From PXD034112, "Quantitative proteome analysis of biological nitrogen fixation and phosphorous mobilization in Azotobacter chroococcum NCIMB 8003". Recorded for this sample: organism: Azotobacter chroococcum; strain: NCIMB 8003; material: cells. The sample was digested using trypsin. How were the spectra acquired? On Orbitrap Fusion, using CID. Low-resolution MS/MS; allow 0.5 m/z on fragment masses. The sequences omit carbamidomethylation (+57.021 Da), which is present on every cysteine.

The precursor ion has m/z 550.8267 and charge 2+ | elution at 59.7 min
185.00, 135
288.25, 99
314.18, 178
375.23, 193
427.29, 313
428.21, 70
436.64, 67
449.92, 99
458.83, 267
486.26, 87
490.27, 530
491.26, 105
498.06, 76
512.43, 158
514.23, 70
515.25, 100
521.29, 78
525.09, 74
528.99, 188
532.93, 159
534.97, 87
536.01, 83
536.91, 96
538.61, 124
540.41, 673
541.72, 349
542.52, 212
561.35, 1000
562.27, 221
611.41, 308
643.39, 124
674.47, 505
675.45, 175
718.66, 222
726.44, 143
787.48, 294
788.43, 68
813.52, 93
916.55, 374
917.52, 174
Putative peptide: AIELLADSIR - 0.70; else AIEILADSIR - 0.25
Mass alone cannot separate the I and L versions.
Neutral mass: 1099.639 Da
Ions assigned (best match):
288.25: y2
375.23: y3
490.27: y4
561.35: y5
674.47: y6
787.48: y7
916.55: y8
458.83: y8^2+
515.25: y9^2+
314.18: b3
427.29: b4
540.41: b5
611.41: b6
726.44: b7
813.52: b8
449.92: y8-18^2+
541.72: parent-18^2+
428.21: b4 M+1
491.26: y4 M+1
562.27: y5 M+1
675.45: y6 M+1
788.43: y7 M+1
917.52: y8 M+1